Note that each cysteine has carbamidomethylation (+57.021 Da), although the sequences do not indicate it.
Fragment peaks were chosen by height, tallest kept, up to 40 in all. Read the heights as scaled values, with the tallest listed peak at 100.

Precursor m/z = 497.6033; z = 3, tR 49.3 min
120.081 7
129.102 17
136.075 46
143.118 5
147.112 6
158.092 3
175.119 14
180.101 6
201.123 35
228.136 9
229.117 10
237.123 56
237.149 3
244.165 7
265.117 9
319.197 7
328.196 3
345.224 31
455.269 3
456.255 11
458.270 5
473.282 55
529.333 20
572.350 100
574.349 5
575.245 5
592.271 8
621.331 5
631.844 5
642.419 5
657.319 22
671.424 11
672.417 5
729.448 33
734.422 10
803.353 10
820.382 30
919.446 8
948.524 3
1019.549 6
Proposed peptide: DIDKANYVVQGLR (99%)
Monoisotopic mass: 1489.7889 Da | Precursor mass error: -0.5 ppm | Explained intensity: 64% | Cleavages seen: 8 of 12 | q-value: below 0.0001 | Protein match: Aldehyde dehydrogenase domain-containing protein (A0A7M7Q608) | Location: 446-458 | Measured neutral mass: 1489.788 Da | Residues whose order the peaks leave open: D1-I2, D3-A5, G11-L12
Peaks accounted for: 572.35 = y5 | 473.28 = y4 | 136.08 = immonium Y | 201.12 = a2 | 345.22 = y3 | 820.38 = b7 | 657.32 = b6 | 175.12 = y1 | 671.42 = y6 | 456.26 = y4-NH3 | 803.35 = b7-NH3 | 229.12 = b2 | 228.14 = int VQ | 919.45 = b8 | 631.84 = y11++ | 158.09 = y1-NH3 | 455.27 = y4-H2O | 948.52 = y8 | 328.20 = y3-NH3

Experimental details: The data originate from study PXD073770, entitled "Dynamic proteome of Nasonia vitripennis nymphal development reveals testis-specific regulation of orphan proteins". The sample was obtained from Nasonia vitripennis. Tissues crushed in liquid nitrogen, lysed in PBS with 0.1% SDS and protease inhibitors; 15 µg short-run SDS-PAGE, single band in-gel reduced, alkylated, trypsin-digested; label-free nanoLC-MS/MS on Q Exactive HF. The peptides come from proteins digested with trypsin. These spectra were measured on Q Exactive HF.